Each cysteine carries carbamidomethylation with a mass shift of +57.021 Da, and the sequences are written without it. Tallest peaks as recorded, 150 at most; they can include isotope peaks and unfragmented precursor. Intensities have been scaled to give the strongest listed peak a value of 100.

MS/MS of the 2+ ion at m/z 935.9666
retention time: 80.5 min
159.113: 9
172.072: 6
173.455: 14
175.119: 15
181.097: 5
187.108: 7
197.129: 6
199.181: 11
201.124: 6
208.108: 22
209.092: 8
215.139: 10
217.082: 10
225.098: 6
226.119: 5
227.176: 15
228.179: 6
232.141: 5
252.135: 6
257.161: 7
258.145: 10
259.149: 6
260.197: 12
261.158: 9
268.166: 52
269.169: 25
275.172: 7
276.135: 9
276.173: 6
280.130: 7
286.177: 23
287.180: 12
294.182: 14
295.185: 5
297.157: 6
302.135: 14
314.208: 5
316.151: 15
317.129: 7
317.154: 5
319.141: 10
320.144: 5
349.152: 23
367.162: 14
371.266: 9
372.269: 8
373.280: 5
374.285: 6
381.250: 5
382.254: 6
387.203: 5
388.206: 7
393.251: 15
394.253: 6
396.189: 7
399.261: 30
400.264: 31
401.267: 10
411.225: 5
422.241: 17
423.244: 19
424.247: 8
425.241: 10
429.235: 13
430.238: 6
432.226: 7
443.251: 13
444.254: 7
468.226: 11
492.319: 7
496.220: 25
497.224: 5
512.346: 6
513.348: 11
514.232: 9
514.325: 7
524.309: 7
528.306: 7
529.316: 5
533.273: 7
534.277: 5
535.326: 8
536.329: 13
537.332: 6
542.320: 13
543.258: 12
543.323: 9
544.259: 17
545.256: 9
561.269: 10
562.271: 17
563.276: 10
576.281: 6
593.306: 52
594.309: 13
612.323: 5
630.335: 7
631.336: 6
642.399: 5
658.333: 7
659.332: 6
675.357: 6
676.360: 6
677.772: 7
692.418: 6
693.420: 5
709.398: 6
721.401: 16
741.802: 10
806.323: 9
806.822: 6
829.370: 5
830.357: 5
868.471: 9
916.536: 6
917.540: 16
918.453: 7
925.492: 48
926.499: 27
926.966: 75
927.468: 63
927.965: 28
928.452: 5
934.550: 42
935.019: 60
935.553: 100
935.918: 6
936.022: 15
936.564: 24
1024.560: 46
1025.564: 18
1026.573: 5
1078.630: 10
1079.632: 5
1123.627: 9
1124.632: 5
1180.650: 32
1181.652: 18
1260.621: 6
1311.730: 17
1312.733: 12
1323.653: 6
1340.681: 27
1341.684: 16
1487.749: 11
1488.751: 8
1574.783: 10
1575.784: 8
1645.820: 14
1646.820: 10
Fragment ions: 175.119 (y1+); 208.108 (b2-H2O+); 209.092 (b2-NH3+); 226.119 (b2+); 232.141 (y2+); 280.130 (b3-NH3+); 297.157 (b3+); 317.129 (internal CGV); 367.162 (b4-NH3+); 514.232 (b5-NH3+); 576.281 (y5-NH3+); 593.306 (y5+); 594.309 (y5+ M+1); 721.401 (y6+); 829.370 (b8-H2O+); 830.357 (b8-NH3+); 868.471 (y7+); 925.492 (y8+); 926.499 (y8+ M+1); 926.966 (precursor-H2O++); 927.468 (precursor-H2O++ M+1); 927.965 (precursor-H2O++ M+2); 1024.560 (y9+); 1025.564 (y9+ M+1); 1026.573 (y9+ M+2); 1123.627 (y10+); 1124.632 (y10+ M+1); 1180.650 (y11+); 1181.652 (y11+ M+1); 1260.621 (b12-H2O+); 1323.653 (y12-NH3+); 1340.681 (y12+); 1341.684 (y12+ M+1); 1487.749 (y13+); 1488.751 (y13+ M+1); 1574.783 (y14+); 1575.784 (y14+ M+1); 1645.820 (y15+); 1646.820 (y15+ M+1)
Leading candidate: QPASFCGVVGFKPTYGR
ID confidence: very strong, 99%
Modified residues: only the fixed ones
Bond coverage: 13 of 16
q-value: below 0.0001
Protein match: Glutamyl-tRNA(Gln) amidotransferase subunit A (gatA, Q8R679)
Species: Fusobacterium nucleatum
Precursor neutral mass: 1869.919 Da
Order not fixed by the main ion series: Q1-P2, P13-Y15

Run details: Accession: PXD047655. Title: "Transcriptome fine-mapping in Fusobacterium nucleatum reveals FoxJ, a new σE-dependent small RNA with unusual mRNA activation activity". The biological source of the sample is Fusobacterium nucleatum subsp. nucleatum ATCC 23726. Sample details: strain: ATCC 23726; material: cells; genome: NZ_CP028109.1. Digestion of the proteins employed trypsin. Measured on Orbitrap Fusion (HCD).